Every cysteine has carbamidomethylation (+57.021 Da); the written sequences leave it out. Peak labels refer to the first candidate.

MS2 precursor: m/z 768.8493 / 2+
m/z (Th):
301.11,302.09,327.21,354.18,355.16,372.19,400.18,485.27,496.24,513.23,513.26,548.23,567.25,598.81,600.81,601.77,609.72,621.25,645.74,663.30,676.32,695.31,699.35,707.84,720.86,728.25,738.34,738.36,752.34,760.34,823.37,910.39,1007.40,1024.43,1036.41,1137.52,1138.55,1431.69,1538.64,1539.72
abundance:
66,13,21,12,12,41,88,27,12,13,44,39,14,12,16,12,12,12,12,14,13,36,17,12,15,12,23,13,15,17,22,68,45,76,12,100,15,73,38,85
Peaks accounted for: 548.23: y(4), 823.37: y(6) +QF, 910.39: y(7) +S, 1024.43: y(8) +N, 1137.52: y(9) +I, 301.11: b(3) +GEN, 400.18: b(4) +V, 513.26: b(5) +I, 1007.40: y(8)-17, 496.24: b(5)-17, 372.19: a(4), 485.27: a(5), 760.34: p-17(2+), 327.21: int(NVI)
Peptide: GENVINSQFEEDR [0.99]
Calculated monoisotopic mass: 1535.6852 Da
Bonds covered: 6 of 12
Observed mass: 1535.684 Da

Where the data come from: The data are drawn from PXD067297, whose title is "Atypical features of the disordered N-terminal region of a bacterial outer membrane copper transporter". Sample species: Caulobacter vibrioides NA1000. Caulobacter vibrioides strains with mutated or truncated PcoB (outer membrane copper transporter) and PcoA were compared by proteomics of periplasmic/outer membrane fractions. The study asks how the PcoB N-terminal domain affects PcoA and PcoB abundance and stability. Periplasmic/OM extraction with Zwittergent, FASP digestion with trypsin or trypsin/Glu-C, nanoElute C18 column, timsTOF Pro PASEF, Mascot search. Protein digestion was performed with trypsin. Instrument | timsTOF Pro.